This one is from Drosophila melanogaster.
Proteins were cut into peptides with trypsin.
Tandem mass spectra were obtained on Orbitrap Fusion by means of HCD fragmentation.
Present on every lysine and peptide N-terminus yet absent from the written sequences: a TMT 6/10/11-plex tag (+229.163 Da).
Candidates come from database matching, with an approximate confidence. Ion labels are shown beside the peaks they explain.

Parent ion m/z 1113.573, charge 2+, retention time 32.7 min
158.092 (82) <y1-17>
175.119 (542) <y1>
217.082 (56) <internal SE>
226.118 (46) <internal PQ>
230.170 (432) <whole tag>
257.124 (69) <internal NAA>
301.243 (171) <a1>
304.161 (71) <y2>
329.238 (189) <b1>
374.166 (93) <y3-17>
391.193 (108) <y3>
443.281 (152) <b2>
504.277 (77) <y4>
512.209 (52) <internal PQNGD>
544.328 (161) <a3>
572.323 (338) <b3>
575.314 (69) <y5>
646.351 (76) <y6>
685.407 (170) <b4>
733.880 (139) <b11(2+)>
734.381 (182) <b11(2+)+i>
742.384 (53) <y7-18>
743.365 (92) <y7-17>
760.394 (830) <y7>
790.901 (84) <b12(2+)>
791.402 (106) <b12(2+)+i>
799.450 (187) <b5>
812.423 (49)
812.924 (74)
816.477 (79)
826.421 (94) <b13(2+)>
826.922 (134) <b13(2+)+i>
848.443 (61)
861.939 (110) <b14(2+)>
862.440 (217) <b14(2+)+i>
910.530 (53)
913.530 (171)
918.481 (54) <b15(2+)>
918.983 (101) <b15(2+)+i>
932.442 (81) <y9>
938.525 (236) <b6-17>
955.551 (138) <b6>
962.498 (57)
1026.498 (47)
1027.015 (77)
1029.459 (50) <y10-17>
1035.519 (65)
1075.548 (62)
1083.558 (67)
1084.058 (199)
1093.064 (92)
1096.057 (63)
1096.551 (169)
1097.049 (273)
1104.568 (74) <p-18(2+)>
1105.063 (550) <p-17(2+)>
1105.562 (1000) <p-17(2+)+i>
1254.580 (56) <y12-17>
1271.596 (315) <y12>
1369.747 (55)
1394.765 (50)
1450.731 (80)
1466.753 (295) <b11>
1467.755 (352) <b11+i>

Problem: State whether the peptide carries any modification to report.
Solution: No reportable modification.

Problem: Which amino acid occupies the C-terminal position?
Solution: Arginine, written R.

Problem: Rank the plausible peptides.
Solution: VNELNRPQNGDNAALSER
Reliability: firm
Other possibilities: nothing close